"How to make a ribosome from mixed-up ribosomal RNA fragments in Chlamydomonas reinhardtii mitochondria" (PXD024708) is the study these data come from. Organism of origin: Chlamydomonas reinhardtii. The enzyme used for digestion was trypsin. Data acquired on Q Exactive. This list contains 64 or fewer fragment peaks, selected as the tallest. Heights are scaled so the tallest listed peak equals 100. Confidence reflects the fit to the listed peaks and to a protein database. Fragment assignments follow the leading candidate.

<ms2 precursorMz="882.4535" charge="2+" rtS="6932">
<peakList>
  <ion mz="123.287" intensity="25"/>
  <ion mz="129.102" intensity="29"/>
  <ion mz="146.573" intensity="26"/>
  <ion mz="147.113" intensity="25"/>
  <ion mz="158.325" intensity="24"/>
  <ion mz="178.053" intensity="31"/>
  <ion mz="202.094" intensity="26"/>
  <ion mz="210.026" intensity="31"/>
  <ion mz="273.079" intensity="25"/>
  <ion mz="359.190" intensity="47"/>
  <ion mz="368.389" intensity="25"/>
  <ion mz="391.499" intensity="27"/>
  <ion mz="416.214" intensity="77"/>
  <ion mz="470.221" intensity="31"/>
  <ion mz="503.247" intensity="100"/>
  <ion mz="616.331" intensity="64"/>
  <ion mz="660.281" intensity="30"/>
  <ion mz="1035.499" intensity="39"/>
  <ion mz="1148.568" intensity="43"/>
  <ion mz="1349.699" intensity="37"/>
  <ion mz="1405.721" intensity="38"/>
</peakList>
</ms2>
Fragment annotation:
mz,ion
129.102,y1-18
147.113,y1
359.190,y3
416.214,y4
503.247,y5
616.331,y6
660.281,b5
1035.499,b8
1148.568,b9
1405.721,b12
What it could be:
1. IC[+57.0215]RDDLVYILSGPDK	99%
PTMs: carbamidomethylation on C2
Calculated mass: 1762.8924 Da
Error: +0.0 ppm
Share of listed intensity explained: 62%
Taxon: Chlamydomonas reinhardtii